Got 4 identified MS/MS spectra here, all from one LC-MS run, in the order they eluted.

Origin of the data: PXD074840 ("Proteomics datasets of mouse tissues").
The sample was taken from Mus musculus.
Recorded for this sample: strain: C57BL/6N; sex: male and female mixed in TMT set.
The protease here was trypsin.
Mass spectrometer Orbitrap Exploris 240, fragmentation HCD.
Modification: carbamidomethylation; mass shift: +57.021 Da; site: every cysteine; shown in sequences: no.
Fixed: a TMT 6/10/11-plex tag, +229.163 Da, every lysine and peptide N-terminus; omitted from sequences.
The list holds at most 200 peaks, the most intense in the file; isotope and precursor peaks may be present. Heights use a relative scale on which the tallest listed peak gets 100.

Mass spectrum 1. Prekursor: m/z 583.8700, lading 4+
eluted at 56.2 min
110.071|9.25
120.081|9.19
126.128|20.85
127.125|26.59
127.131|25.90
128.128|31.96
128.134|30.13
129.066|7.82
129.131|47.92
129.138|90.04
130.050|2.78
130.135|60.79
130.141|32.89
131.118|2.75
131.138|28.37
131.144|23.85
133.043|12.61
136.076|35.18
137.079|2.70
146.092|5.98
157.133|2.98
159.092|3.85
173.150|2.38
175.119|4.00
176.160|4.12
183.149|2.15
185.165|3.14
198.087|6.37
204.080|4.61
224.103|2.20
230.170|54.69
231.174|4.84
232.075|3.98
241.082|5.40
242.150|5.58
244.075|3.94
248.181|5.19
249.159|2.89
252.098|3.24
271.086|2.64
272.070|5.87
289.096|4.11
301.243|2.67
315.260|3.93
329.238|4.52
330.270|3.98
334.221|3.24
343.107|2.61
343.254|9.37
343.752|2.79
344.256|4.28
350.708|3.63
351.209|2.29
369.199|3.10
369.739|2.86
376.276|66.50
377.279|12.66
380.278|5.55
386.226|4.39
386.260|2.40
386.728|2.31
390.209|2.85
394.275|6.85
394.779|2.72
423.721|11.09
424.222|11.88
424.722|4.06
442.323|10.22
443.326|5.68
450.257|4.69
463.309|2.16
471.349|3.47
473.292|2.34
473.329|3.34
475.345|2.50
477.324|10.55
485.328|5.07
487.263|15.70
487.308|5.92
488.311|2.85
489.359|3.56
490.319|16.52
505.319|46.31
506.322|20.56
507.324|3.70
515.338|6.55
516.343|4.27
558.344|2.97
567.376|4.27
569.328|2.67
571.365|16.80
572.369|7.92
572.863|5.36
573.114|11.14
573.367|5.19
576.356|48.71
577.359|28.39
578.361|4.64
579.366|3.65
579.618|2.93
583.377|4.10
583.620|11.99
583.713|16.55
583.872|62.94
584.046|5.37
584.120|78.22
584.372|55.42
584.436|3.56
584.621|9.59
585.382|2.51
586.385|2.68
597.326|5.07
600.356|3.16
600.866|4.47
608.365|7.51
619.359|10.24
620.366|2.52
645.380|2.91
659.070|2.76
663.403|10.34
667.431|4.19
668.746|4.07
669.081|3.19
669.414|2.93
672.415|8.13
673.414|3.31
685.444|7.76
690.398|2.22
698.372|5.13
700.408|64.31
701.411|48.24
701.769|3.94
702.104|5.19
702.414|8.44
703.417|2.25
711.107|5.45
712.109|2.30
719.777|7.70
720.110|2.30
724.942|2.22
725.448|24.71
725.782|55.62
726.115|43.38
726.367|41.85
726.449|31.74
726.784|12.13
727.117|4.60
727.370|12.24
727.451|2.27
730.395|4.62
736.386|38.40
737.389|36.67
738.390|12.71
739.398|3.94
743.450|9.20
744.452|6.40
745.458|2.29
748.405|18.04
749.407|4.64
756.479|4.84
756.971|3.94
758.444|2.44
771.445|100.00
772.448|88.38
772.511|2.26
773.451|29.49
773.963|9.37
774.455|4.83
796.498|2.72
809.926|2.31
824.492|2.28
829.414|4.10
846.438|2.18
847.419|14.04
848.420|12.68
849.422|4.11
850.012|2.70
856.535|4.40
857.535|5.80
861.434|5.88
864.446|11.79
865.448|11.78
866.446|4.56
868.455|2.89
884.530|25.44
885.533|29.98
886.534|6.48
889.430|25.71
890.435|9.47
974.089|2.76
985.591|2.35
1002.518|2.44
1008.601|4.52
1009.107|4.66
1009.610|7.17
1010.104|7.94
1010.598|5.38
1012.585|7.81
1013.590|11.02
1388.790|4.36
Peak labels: 126.128 -> reporter; 127.125 -> reporter; 127.131 -> reporter; 128.128 -> reporter; 128.134 -> reporter; 129.131 -> reporter; 129.138 -> reporter; 130.135 -> reporter; 130.141 -> reporter; 131.138 -> reporter; 131.144 -> reporter; 159.092 -> immonium W; 230.170 -> whole tag; 231.174 -> whole tag isotope; 301.243 -> a1; 329.238 -> b1; 376.276 -> y1; 377.279 -> y1 isotope; 394.275 -> b3^2; 394.779 -> b3^2 isotope; 477.324 -> y2; 567.376 -> y5^2; 579.618 -> p-NH3^4; 583.872 -> p^4; 584.120 -> p^4 isotope; 584.372 -> p^4 2nd isotope; 584.621 -> p^4 3rd isotope; 663.403 -> y3; 668.746 -> y10^3; 669.081 -> y10^3 isotope; 669.414 -> y10^3 2nd isotope; 724.942 -> y7^2
Peptide call: VKTPWELKWTK
P(correct): 90%
Modifications: only the fixed ones
Precursor mass error: +0.8 ppm
Cleavages seen: 7 of 10
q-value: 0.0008
Further peaks fit a co-eluting peptide: LVEEAIQCAEK [z=3] - 442.323 -> b2; 505.319 -> y2; 571.365 -> b3; 576.356 -> y3; 700.408 -> b4; 736.386 -> y4; 771.445 -> b5; 864.446 -> y5; 884.530 -> b6; 1012.585 -> b7

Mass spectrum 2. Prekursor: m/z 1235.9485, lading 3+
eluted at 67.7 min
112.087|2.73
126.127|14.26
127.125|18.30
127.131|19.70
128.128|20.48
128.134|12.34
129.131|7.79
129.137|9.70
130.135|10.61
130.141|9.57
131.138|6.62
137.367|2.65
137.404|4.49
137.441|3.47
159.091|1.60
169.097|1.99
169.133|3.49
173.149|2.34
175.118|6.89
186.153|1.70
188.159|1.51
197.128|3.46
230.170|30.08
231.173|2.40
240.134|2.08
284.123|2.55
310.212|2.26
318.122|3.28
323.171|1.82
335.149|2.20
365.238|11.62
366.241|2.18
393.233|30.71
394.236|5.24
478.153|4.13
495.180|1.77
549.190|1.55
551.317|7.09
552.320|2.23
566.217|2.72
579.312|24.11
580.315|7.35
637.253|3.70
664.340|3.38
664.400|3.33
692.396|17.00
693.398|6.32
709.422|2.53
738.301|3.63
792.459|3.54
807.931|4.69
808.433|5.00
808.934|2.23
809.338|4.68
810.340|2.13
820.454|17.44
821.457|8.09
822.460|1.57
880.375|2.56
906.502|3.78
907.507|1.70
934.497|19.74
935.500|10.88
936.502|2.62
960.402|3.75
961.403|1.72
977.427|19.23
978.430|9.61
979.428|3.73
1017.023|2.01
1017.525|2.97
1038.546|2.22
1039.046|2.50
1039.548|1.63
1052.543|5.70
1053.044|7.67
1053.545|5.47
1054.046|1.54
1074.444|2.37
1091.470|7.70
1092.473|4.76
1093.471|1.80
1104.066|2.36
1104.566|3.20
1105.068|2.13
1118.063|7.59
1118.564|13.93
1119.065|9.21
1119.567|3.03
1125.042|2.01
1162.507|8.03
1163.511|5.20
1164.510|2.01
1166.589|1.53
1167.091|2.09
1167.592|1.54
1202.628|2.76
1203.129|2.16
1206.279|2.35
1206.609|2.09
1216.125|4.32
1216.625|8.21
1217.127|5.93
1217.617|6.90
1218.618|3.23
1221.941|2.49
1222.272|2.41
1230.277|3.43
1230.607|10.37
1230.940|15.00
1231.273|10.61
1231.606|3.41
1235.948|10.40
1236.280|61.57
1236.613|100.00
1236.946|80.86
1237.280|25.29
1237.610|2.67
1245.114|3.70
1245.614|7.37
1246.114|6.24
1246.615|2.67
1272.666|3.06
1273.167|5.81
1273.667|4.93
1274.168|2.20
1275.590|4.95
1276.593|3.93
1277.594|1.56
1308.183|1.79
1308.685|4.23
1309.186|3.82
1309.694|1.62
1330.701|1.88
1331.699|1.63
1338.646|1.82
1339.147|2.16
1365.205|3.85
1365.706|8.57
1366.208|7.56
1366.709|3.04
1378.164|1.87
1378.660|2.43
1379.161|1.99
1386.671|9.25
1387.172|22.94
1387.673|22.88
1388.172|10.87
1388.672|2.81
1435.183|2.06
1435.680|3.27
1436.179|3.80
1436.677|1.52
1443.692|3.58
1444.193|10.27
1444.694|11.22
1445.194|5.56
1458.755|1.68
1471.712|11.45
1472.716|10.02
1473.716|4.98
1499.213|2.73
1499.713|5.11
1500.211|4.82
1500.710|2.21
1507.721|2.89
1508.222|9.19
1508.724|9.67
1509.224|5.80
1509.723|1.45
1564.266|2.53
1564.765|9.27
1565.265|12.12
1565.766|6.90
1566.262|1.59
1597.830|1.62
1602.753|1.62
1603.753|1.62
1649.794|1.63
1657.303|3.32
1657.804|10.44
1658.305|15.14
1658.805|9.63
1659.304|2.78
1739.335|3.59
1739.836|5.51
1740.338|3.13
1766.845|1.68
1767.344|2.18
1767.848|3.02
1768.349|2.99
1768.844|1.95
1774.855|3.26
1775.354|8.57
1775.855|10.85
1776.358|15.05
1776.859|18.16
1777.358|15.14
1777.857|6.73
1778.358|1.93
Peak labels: 112.087 -> immonium R-NH3; 126.127 -> reporter; 127.125 -> reporter; 127.131 -> reporter; 128.128 -> reporter; 128.134 -> reporter; 129.131 -> reporter; 129.137 -> reporter; 130.135 -> reporter; 130.141 -> reporter; 131.138 -> reporter; 159.091 -> immonium W; 169.097 -> internal-PA; 169.133 -> internal-PV-CO; 175.118 -> y1; 197.128 -> internal-PV; 230.170 -> whole tag; 231.173 -> whole tag isotope; 240.134 -> internal-PAA; 284.123 -> internal-PGE; 310.212 -> internal-PVL; 318.122 -> y2-NH3; 335.149 -> y2; 365.238 -> a1; 366.241 -> a1 isotope; 393.233 -> b1; 394.236 -> b1 isotope; 478.153 -> y3-NH3; 495.180 -> y3; 549.190 -> y4-NH3; 551.317 -> a2; 552.320 -> a2 isotope; 566.217 -> y4; 579.312 -> b2; 580.315 -> b2 isotope; 637.253 -> y5; 664.400 -> a3; 692.396 -> b3; 693.398 -> b3 isotope; 738.301 -> y6; 792.459 -> a4; 807.931 -> b11^2; 808.433 -> b11^2 isotope; 808.934 -> b11^2 2nd isotope; 809.338 -> y7; 810.340 -> y7 isotope; 820.454 -> b4; 821.457 -> b4 isotope; 822.460 -> b4 2nd isotope; 880.375 -> y8; 906.502 -> a5; 907.507 -> a5 isotope; 934.497 -> b5; 935.500 -> b5 isotope; 936.502 -> b5 2nd isotope; 960.402 -> y9-NH3; 961.403 -> y9-NH3 isotope; 977.427 -> y9; 978.430 -> y9 isotope; 979.428 -> y9 2nd isotope; 1017.023 -> b15^2; 1017.525 -> b15^2 isotope; 1052.543 -> b16^2; 1053.044 -> b16^2 isotope; 1053.545 -> b16^2 2nd isotope; 1054.046 -> b16^2 3rd isotope; 1074.444 -> y10-NH3; 1091.470 -> y10; 1092.473 -> y10 isotope; 1093.471 -> y10 2nd isotope; 1118.063 -> b17^2; 1118.564 -> b17^2 isotope; 1119.065 -> b17^2 2nd isotope; 1119.567 -> b17^2 3rd isotope; 1162.507 -> y11; 1163.511 -> y11 isotope; 1164.510 -> y11 2nd isotope; 1166.589 -> b18^2; 1167.091 -> b18^2 isotope; 1167.592 -> b18^2 2nd isotope; 1216.125 -> b19^2; 1216.625 -> b19^2 isotope; 1217.127 -> b19^2 2nd isotope; 1230.277 -> p-NH3^3; 1230.607 -> p-NH3^3 isotope; 1230.940 -> p-NH3^3 2nd isotope; 1231.273 -> p-NH3^3 3rd isotope; 1235.948 -> p^3; 1245.114 -> y23^2; 1245.614 -> y23^2 isotope; 1246.114 -> y23^2 2nd isotope; 1246.615 -> y23^2 3rd isotope; 1272.666 -> b20^2; 1273.167 -> b20^2 isotope; 1273.667 -> b20^2 2nd isotope; 1274.168 -> b20^2 3rd isotope; 1275.590 -> y12; 1276.593 -> y12 isotope; 1277.594 -> y12 2nd isotope; 1308.183 -> b21^2; 1308.685 -> b21^2 isotope; 1309.186 -> b21^2 2nd isotope; 1309.694 -> b21^2 3rd isotope; 1330.701 -> b9; 1331.699 -> b9 isotope; 1365.205 -> b22^2; 1365.706 -> b22^2 isotope; 1366.208 -> b22^2 2nd isotope; 1366.709 -> b22^2 3rd isotope; 1378.164 -> y26-NH3^2; 1378.660 -> y26-NH3^2 isotope; 1379.161 -> y26-NH3^2 2nd isotope; 1386.671 -> y26^2; 1387.172 -> y26^2 isotope; 1387.673 -> y26^2 2nd isotope; 1388.172 -> y26^2 3rd isotope; 1435.183 -> y27-NH3^2; 1435.680 -> y27-NH3^2 isotope; 1436.179 -> y27-NH3^2 2nd isotope; 1436.677 -> y27-NH3^2 3rd isotope; 1443.692 -> y27^2; 1444.193 -> y27^2 isotope; 1444.694 -> y27^2 2nd isotope; 1445.194 -> y27^2 3rd isotope; 1458.755 -> b10; 1471.712 -> y14; 1472.716 -> y14 isotope; 1473.716 -> y14 2nd isotope; 1499.213 -> y28-NH3^2; 1499.713 -> y28-NH3^2 isotope; 1500.211 -> y28-NH3^2 2nd isotope; 1500.710 -> y28-NH3^2 3rd isotope; 1507.721 -> y28^2; 1508.222 -> y28^2 isotope; 1508.724 -> y28^2 2nd isotope; 1509.224 -> y28^2 3rd isotope; 1564.266 -> y29^2; 1597.830 -> b11-NH3; 1602.753 -> y15; 1603.753 -> y15 isotope; 1657.303 -> y30^2; 1657.804 -> y30^2 isotope; 1658.305 -> y30^2 2nd isotope; 1658.805 -> y30^2 3rd isotope
Peptide call: YWLQNPGELQRPSFSAMPVLANPAATAACCR
P(correct): 99%
Modifications: only the fixed ones
Precursor mass error: +0.5 ppm
Cleavages seen: 25 of 30
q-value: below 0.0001

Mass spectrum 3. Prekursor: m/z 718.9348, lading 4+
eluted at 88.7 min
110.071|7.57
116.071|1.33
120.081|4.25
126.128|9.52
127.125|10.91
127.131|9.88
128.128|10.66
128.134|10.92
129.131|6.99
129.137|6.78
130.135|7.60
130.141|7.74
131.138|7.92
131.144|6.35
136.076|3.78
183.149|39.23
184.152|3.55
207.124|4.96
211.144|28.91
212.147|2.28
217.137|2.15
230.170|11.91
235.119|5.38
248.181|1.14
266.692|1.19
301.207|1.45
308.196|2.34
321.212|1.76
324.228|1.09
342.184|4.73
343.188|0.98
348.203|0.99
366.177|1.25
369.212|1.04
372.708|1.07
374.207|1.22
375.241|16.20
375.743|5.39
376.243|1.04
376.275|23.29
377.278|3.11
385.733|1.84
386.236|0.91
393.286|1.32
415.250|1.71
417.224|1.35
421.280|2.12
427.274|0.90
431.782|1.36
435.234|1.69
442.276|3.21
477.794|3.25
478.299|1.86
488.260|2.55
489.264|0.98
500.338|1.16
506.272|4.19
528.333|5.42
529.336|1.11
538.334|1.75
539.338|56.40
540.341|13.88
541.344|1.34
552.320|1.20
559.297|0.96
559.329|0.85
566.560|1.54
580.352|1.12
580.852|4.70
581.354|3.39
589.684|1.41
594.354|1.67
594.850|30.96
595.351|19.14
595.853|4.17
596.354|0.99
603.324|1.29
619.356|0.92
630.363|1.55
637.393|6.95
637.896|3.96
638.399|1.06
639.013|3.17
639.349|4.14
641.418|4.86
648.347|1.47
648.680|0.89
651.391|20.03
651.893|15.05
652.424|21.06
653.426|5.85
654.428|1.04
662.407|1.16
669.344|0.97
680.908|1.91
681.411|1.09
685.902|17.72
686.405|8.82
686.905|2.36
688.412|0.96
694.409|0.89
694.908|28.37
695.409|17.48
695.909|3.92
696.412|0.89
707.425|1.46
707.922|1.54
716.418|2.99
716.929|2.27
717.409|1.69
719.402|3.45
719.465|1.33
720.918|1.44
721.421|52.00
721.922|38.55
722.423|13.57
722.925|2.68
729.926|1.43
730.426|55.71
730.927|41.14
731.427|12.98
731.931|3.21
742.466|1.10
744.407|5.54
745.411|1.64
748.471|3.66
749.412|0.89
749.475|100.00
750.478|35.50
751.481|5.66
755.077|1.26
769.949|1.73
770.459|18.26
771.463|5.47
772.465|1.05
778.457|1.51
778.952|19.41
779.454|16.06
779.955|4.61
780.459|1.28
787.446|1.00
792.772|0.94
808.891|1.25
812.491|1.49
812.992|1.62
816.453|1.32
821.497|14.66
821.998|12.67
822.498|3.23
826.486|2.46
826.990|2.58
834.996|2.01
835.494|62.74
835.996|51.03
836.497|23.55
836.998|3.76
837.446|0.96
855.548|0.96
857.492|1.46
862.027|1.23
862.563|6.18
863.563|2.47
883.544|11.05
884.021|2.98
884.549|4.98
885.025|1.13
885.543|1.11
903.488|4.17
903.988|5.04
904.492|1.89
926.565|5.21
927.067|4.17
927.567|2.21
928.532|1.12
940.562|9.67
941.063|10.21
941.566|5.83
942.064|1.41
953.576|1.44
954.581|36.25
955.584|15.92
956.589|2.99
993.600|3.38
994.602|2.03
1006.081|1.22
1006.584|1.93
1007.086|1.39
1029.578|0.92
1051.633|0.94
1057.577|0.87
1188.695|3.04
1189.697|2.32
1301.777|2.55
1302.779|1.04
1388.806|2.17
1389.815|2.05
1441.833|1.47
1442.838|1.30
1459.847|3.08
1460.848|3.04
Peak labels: 110.071 -> immonium H; 126.128 -> reporter; 127.125 -> reporter; 127.131 -> reporter; 128.128 -> reporter; 128.134 -> reporter; 129.131 -> reporter; 129.137 -> reporter; 130.135 -> reporter; 130.141 -> reporter; 131.138 -> reporter; 131.144 -> reporter; 136.076 -> immonium Y; 183.149 -> internal-PL-CO; 184.152 -> internal-PL-CO isotope; 207.124 -> internal-PH-CO; 211.144 -> internal-PL; 212.147 -> internal-PL isotope; 230.170 -> whole tag; 235.119 -> internal-PH; 301.207 -> b1; 308.196 -> internal-PLP; 324.228 -> internal-LPI; 342.184 -> internal-PIM; 343.188 -> internal-PIM isotope; 348.203 -> internal-PHL; 369.212 -> internal-LSAP; 374.207 -> internal-PLY; 375.241 -> y4^2; 375.743 -> y4^2 isotope; 376.243 -> y4^2 2nd isotope; 376.275 -> y1; 377.278 -> y1 isotope; 415.250 -> b2; 421.280 -> internal-PLPI; 431.782 -> y5^2; 435.234 -> internal-PHLS; 500.338 -> a3; 506.272 -> internal-PHLSA; 528.333 -> b3; 529.336 -> b3 isotope; 539.338 -> y2; 540.341 -> y2 isotope; 541.344 -> y2 2nd isotope; 552.320 -> internal-PLPIM; 594.850 -> b9^2; 595.351 -> b9^2 isotope; 595.853 -> b9^2 2nd isotope; 596.354 -> b9^2 3rd isotope; 603.324 -> internal-PHLSAP; 641.418 -> b4; 651.391 -> b10^2; 651.893 -> b10^2 isotope; 652.424 -> y3; 653.426 -> y3 isotope; 654.428 -> y3 2nd isotope; 685.902 -> b11-H2O^2; 686.405 -> b11-H2O^2 isotope; 686.905 -> b11-H2O^2 2nd isotope; 694.908 -> b11^2; 695.409 -> b11^2 isotope; 695.909 -> b11^2 2nd isotope; 696.412 -> b11^2 3rd isotope; 721.421 -> b12-H2O^2; 721.922 -> b12-H2O^2 isotope; 722.423 -> b12-H2O^2 2nd isotope; 722.925 -> b12-H2O^2 3rd isotope; 730.426 -> b12^2; 730.927 -> b12^2 isotope; 731.427 -> b12^2 2nd isotope; 731.931 -> b12^2 3rd isotope; 742.466 -> a5; 749.475 -> y4; 750.478 -> y4 isotope; 751.481 -> y4 2nd isotope; 769.949 -> b13-H2O^2; 770.459 -> b5; 771.463 -> b5 isotope; 772.465 -> b5 2nd isotope; 778.952 -> b13^2; 779.454 -> b13^2 isotope; 779.955 -> b13^2 2nd isotope; 780.459 -> b13^2 3rd isotope; 826.486 -> b14-H2O^2; 826.990 -> b14-H2O^2 isotope; 835.494 -> b14^2; 835.996 -> b14^2 isotope; 836.497 -> b14^2 2nd isotope; 836.998 -> b14^2 3rd isotope; 855.548 -> a6; 862.563 -> y5; 863.563 -> y5 isotope; 883.544 -> b6; 884.021 -> b15^2; 884.549 -> b6 isotope; 940.562 -> b16^2; 941.063 -> b16^2 isotope; 941.566 -> b16^2 2nd isotope; 942.064 -> b16^2 3rd isotope; 954.581 -> b7; 955.584 -> b7 isotope; 956.589 -> b7 2nd isotope; 993.600 -> y6; 994.602 -> y6 isotope; 1006.081 -> b17^2; 1006.584 -> b17^2 isotope; 1007.086 -> b17^2 2nd isotope; 1051.633 -> b8; 1188.695 -> b9; 1189.697 -> b9 isotope; 1301.777 -> b10; 1302.779 -> b10 isotope; 1388.806 -> b11; 1389.815 -> b11 isotope; 1441.833 -> b12-H2O; 1442.838 -> b12-H2O isotope; 1459.847 -> b12; 1460.848 -> b12 isotope
Peptide call: ANLLEIAPHLSAPLPIMLPLYK
P(correct): 99%
Modifications: only the fixed ones
Precursor mass error: +1.2 ppm
Cleavages seen: 21 of 21
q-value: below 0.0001

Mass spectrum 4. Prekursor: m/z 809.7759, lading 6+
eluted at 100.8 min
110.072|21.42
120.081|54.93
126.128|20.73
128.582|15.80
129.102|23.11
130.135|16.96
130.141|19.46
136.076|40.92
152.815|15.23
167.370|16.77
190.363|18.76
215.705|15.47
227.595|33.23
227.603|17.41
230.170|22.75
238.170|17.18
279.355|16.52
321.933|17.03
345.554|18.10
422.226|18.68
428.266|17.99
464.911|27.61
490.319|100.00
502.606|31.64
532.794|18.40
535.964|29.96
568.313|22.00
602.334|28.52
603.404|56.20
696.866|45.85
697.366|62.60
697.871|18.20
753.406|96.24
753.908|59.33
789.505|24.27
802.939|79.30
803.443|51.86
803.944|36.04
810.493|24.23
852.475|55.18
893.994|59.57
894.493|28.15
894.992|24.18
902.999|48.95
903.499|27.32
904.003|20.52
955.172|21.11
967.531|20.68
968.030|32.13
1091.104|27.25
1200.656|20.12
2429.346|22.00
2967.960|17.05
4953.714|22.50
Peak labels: 110.072 -> immonium H; 120.081 -> immonium F; 126.128 -> reporter; 130.135 -> reporter; 130.141 -> reporter; 136.076 -> immonium Y; 230.170 -> whole tag; 490.319 -> y2; 532.794 -> b5^2; 568.313 -> b6^2; 603.404 -> y3; 696.866 -> b8^2; 697.366 -> b8^2 isotope; 697.871 -> b8^2 2nd isotope; 753.406 -> b9^2; 753.908 -> b9^2 isotope; 789.505 -> y5; 802.939 -> b10^2; 803.443 -> b10^2 isotope; 803.944 -> b10^2 2nd isotope; 852.475 -> b11^2; 893.994 -> b12-H2O^2; 894.493 -> b12-H2O^2 isotope; 894.992 -> b12-H2O^2 2nd isotope; 902.999 -> b12^2; 903.499 -> b12^2 isotope; 904.003 -> b12^2 2nd isotope; 967.531 -> b13-H2O^2; 968.030 -> b13-H2O^2 isotope
Peptide call: SECTKAEQLVVTFVAGYIAGVFCAIVSHPADSVVSVLNK
P(correct): 90%
Modifications: only the fixed ones
Precursor mass error: +0.0 ppm
Cleavages seen: 10 of 38
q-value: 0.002